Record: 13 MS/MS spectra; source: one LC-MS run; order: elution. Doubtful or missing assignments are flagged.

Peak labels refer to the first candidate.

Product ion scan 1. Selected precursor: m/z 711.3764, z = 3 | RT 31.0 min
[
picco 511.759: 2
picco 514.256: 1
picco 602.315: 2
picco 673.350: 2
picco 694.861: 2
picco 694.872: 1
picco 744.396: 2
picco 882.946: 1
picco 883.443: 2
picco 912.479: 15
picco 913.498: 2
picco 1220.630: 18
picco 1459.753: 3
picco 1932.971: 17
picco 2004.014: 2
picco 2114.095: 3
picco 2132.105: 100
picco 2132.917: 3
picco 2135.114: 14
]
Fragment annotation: 2132.11 (prec); 1220.63 (b12); 1932.97 (y20); 912.48 (y10); 1459.75 (b15); 602.32 (y6); 744.40 (y8); 2004.01 (y21); 883.44 (y18++ 13C); 694.86 (b14++); 673.35 (y7); 514.26 (y11++); 882.95 (y18++)
First choice: KAPAPKPAENTDPAAAPTDAAK
Chance of being right: 90%
Also possible: none close
Intensity explained: 87%
Bond coverage: 8 of 21

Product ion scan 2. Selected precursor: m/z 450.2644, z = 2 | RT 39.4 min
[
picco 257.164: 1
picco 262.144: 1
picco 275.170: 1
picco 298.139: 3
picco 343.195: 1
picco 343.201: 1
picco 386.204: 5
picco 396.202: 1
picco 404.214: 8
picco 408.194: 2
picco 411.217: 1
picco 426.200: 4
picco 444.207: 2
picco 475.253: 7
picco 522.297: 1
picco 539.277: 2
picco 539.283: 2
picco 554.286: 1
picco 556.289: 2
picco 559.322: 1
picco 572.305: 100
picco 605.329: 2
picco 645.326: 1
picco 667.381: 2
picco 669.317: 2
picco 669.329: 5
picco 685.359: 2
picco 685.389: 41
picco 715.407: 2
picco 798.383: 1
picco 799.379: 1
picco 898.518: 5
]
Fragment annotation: 572.31 (y5); 685.39 (y6); 404.21 (y3); 475.25 (y4); 386.20 (y3-H2O); 426.20 (internal-PAEQ); 298.14 (internal-PAE); 667.38 (y6-H2O); 343.20 (y6++); 275.17 (y2); 554.29 (y5-H2O)
First choice: TLLPAEQK
Chance of being right: 99%
Also possible: none close
Intensity explained: 82%
Bond coverage: 5 of 7

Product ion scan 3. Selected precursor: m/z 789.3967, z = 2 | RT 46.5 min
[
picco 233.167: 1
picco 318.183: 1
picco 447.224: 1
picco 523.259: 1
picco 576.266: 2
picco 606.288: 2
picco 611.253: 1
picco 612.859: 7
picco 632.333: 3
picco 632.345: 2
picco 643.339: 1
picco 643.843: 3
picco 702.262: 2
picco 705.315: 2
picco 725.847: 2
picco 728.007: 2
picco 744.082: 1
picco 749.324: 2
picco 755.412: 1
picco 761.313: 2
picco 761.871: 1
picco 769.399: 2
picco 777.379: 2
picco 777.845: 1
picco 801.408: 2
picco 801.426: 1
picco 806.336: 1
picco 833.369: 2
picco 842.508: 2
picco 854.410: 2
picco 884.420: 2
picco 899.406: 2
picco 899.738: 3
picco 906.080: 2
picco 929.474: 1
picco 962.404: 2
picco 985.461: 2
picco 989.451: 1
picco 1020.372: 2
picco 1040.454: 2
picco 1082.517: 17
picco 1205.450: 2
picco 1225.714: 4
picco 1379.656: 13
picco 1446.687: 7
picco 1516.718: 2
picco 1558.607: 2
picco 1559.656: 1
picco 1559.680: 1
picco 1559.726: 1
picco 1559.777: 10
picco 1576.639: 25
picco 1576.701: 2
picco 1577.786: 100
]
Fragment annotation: 1577.79 (prec); 801.41 (y7); 777.38 (b6); 929.47 (y8); 643.34 (y11++); 989.45 (b8)
First choice: EYLDKQPDSDVLR
Chance of being right: 90%
Also possible: none close
Intensity explained: 42%
Bond coverage: 4 of 12

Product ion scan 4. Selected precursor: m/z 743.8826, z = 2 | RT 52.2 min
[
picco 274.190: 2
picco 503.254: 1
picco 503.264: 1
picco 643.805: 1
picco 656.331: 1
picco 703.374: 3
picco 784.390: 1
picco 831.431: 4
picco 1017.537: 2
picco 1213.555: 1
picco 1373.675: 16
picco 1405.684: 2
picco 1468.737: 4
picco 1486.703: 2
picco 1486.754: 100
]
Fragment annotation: 1486.75 (prec); 1373.68 (y14); 831.43 (y8); 703.37 (y7); 1017.54 (y10); 274.19 (y2); 1213.56 (b13); 503.25 (y5); 784.39 (b8); 656.33 (b7)
First choice: LPDGSSVQSLGGDVR
Chance of being right: 90%
Also possible: none close
Intensity explained: 92%
Bond coverage: 6 of 14

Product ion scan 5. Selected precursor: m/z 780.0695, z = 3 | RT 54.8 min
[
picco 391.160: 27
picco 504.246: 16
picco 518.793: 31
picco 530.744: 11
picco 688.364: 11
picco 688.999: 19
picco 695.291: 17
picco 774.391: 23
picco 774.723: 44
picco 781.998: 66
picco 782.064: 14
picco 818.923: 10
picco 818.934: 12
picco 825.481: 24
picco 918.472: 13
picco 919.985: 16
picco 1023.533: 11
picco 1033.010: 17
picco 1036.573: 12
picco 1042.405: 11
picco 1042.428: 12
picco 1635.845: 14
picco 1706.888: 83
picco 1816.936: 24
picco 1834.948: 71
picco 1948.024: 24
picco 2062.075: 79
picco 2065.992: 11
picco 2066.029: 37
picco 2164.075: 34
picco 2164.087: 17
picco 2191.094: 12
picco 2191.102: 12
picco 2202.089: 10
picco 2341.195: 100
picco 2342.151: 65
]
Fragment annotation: 1706.89 (y15); 2062.08 (y18); 1834.95 (y16); 774.72 (prec-NH3+++ 13C); 518.79 (y9++); 391.16 (b3); 1948.02 (y17); 825.48 (y7); 1816.94 (y16-H2O); 774.39 (prec-NH3+++); 504.25 (b4); 1635.85 (y14); 2191.10 (y19); 1036.57 (y9); 530.74 (b9++)
First choice: FENLQAGYHIEPNPNLKPEK
Chance of being right: 90%
Also possible: none close
Intensity explained: 49%
Bond coverage: 9 of 19

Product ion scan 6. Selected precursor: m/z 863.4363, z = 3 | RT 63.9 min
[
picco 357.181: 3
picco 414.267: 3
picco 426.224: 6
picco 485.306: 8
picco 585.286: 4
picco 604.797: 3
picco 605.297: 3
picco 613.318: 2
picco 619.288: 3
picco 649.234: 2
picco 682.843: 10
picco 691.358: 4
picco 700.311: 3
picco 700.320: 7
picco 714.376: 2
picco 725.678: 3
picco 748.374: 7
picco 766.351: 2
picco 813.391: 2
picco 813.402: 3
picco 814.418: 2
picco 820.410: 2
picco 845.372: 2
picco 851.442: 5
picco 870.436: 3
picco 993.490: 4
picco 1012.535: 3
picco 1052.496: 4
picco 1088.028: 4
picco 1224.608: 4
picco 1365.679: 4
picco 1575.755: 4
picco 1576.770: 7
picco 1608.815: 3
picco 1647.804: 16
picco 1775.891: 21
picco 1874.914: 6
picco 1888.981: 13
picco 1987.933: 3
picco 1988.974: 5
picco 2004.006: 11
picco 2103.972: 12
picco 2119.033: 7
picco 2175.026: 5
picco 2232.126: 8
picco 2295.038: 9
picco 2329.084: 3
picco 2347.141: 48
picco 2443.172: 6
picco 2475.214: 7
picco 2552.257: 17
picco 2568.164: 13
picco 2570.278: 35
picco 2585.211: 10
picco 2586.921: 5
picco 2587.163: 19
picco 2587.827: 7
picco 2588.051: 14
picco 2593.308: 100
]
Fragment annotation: 2347.14 (y22); 1775.89 (y17); 1647.80 (y16); 1888.98 (y18); 2103.97 (b19); 2004.01 (y19); 682.84 (y13++); 485.31 (y5); 2232.13 (y21); 1576.77 (y15); 748.37 (b14++); 2119.03 (y20); 2475.21 (y23); 1874.91 (b17); 426.22 (y8++); 851.44 (y8); 2175.03 (b20); 1988.97 (b18); 1088.03 (b20++); 993.49 (y19-H2O++); 1224.61 (b11); 1052.50 (b19++); 585.29 (b5); 2329.08 (b22); 414.27 (y4); 700.31 (b6); 1608.82 (b15); 605.30 (y11++ 13C); 604.80 (y11++); 357.18 (b3); 1012.54 (b9); 813.40 (b7); 714.38 (y7)
First choice: LQDLDDIKAPDGVDIEHNDAPGLK
Chance of being right: 99%
Also possible: none close
Intensity explained: 47%
Bond coverage: 19 of 23

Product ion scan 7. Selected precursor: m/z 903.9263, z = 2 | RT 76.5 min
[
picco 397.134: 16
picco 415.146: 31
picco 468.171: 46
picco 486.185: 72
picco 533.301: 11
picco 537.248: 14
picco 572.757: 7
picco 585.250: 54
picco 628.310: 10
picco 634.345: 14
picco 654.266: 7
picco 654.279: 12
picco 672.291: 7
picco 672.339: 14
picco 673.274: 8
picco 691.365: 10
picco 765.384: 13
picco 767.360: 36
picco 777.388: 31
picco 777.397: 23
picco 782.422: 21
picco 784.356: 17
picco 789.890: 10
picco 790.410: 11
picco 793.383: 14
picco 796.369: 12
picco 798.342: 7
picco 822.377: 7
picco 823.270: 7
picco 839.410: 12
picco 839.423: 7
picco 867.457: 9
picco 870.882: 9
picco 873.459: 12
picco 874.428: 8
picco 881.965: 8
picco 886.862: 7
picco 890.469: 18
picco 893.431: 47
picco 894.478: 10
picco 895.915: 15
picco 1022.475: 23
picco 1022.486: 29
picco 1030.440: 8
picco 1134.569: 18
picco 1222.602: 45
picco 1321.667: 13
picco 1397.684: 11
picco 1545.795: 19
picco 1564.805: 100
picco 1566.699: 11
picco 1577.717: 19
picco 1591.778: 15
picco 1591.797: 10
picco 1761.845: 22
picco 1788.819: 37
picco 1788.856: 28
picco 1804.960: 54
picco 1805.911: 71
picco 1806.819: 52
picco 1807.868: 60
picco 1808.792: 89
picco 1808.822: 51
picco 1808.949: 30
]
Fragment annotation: 486.19 (b5); 585.25 (b6); 893.43 (y8); 468.17 (b5-H2O); 1222.60 (y11); 767.36 (b8-H2O); 415.15 (b4); 1022.49 (y9); 1577.72 (y15-NH3); 397.13 (b4-H2O); 634.35 (y6); 765.38 (y7); 1321.67 (y12); 654.28 (b7-H2O); 839.41 (y16-H2O++); 533.30 (y5); 672.29 (b7)
First choice: [Gln->pyro-Glu]-QTDSAVSLEQMTDAVTK
Chance of being right: 99%
Also possible: none close
Intensity explained: 31%
Bond coverage: 9 of 16

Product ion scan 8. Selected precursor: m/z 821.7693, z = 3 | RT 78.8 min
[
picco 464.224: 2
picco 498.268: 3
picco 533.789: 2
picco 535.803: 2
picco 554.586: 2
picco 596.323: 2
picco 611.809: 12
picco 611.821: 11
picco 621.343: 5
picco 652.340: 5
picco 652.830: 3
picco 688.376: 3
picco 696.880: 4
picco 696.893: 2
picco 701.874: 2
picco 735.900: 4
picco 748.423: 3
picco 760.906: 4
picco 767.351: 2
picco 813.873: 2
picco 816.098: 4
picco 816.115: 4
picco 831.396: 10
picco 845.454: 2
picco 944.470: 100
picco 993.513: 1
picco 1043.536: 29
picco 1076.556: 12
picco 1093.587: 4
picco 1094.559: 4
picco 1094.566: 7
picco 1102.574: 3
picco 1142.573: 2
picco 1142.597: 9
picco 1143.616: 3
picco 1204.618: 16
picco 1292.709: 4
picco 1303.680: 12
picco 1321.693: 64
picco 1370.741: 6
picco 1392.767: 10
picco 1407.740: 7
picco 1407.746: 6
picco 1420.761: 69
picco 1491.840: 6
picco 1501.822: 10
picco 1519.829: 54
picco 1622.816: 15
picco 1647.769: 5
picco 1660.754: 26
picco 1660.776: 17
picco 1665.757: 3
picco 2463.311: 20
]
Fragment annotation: 944.47 (y9); 1420.76 (b12); 1321.69 (b11); 1519.83 (b13); 1043.54 (y10); 1204.62 (b10-H2O); 1076.56 (b9-H2O); 611.81 (b10++); 1303.68 (b11-H2O); 1392.77 (a12); 1501.82 (b13-H2O); 1142.60 (y11); 1094.57 (b9); 1491.84 (a13); 652.34 (b11-H2O++); 621.34 (y12++); 735.90 (y14++); 816.10 (prec-NH3+++); 652.83 (b11-NH3++); 767.35 (b6); 701.87 (b12-H2O++); 464.22 (y9-NH3++); 993.51 (b8)
First choice: YRQDGFLLTQVVVPEQSIEGGK
Chance of being right: 90%
Also possible: none close
Intensity explained: 71%
Bond coverage: 7 of 21

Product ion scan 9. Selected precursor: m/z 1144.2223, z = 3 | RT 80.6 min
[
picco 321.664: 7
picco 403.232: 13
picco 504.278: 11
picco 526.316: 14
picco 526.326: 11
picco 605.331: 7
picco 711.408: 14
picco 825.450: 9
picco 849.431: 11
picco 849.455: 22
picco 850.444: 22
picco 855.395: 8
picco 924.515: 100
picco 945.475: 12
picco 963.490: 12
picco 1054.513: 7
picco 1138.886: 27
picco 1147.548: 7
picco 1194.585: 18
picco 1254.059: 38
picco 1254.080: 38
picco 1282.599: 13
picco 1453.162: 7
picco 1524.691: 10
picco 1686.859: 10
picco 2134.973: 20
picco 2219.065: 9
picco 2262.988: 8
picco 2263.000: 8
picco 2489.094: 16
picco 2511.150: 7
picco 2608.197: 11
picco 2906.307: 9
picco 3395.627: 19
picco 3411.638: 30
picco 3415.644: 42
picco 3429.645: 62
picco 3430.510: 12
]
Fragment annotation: 924.52 (b9); 1254.08 (y23++); 849.46 (y7); 2134.97 (y20); 1194.59 (y11); 2489.09 (y23-H2O); 711.41 (b7); 403.23 (y3); 945.48 (y8-H2O); 963.49 (y8); 504.28 (y4); 526.33 (b5); 1524.69 (y14); 1686.86 (b16-H2O); 825.45 (b8); 2219.07 (b21-H2O); 2263.00 (y21); 855.40 (y16-NH3++); 605.33 (y5); 1453.16 (y27++)
First choice: AEILVGQNVPFQTGSYTTNSEGSSNPFTTVER
Chance of being right: 90%
Also possible: none close
Intensity explained: 51%
Bond coverage: 13 of 31

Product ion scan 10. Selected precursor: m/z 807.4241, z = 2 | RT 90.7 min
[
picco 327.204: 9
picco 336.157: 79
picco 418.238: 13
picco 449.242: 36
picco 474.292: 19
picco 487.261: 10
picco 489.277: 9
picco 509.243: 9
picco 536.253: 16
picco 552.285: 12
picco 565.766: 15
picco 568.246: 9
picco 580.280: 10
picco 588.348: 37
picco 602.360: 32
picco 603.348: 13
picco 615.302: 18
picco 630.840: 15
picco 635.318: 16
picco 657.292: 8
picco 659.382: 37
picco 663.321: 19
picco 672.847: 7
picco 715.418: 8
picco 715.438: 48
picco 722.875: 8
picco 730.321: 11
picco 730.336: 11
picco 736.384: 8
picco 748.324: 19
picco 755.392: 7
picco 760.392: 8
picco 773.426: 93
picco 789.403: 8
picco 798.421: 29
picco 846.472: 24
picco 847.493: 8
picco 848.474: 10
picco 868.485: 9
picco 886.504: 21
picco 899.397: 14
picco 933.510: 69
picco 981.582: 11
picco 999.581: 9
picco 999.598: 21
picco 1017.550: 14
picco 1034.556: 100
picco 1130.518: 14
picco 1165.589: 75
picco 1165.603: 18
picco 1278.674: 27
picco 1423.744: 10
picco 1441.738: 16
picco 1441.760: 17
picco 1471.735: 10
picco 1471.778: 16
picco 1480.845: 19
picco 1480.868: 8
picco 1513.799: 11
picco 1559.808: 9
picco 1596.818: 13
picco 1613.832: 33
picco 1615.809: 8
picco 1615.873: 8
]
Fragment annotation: 1034.56 (y9); 336.16 (b3); 1165.59 (y10); 933.51 (y8); 715.44 (y6); 449.24 (b4); 1613.83 (prec); 602.36 (y5); 798.42 (prec-H2O++); 1278.67 (y11); 846.47 (y7); 663.32 (b6-H2O); 474.29 (y4); 1441.74 (y12); 630.84 (y11-H2O++); 899.40 (b8); 552.29 (a5); 580.28 (b5); 1423.74 (y12-H2O); 509.24 (internal-YIMT)
First choice: TAYIMTSMLQDVIK
Chance of being right: 99%
Also possible: none close
Intensity explained: 51%
Bond coverage: 9 of 13

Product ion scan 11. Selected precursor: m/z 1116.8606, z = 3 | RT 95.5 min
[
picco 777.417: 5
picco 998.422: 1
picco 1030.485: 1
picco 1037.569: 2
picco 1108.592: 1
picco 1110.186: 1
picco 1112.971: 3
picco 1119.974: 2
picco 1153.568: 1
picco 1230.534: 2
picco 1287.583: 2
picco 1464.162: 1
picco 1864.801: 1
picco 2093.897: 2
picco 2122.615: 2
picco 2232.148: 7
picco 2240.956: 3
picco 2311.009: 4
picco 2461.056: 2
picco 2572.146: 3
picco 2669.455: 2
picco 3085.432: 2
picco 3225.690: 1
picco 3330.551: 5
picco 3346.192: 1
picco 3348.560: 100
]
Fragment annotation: 3348.56 (prec); 777.42 (y7); 2240.96 (b21); 2572.15 (b24); 2093.90 (b20); 1037.57 (y9)
First choice: VYVGANDGMLHGFDTDGNETFAFIPSAVFEK
Chance of being right: 60%
Also possible: something unlisted [40%]

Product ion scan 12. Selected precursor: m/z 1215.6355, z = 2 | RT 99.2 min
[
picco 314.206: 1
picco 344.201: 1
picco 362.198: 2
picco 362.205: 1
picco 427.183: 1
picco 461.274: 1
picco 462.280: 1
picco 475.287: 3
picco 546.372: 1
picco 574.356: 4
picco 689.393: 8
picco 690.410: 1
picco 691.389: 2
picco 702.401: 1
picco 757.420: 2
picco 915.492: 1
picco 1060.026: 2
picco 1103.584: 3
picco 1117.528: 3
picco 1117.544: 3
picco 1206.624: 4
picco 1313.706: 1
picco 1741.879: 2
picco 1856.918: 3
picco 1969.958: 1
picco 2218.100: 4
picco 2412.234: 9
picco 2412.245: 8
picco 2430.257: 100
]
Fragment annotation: 2430.26 (prec); 689.39 (b6); 574.36 (b5); 2218.10 (y20); 1206.62 (prec-H2O++); 1103.58 (y10); 475.29 (y4); 1117.54 (b10); 1856.92 (y17); 1741.88 (y16); 362.21 (y3); 1969.96 (y18); 314.21 (b3); 915.49 (b8); 1313.71 (y12); 702.40 (y6); 461.27 (b4)
First choice: VLTFLDPESDPLGTGWNIIQSK
Chance of being right: 99%
Also possible: none close
Intensity explained: 82%
Bond coverage: 11 of 21

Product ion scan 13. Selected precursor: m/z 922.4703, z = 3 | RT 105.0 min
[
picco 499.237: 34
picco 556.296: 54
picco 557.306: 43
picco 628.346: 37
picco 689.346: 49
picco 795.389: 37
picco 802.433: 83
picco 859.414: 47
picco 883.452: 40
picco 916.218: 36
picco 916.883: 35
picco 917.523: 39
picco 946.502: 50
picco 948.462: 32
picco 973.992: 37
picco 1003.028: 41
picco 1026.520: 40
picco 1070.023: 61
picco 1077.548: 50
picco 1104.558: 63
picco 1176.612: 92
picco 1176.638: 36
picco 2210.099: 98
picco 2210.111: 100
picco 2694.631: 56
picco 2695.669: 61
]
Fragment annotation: 2210.10 (y20); 802.43 (y7); 1070.02 (y19++); 556.30 (b5); 1077.55 (y9); 689.35 (y6); 859.41 (b8-H2O); 1026.52 (y18++); 1176.64 (y10); 948.46 (b9)
First choice: DLVEVASYAEGLDNIVQFLADLENK
Chance of being right: 90%
Also possible: none close
Intensity explained: 41%
Bond coverage: 8 of 24

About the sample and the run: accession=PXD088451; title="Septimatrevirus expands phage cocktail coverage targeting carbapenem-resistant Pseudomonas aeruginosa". Proteolysis was carried out with trypsin. Measured on timsTOF HT.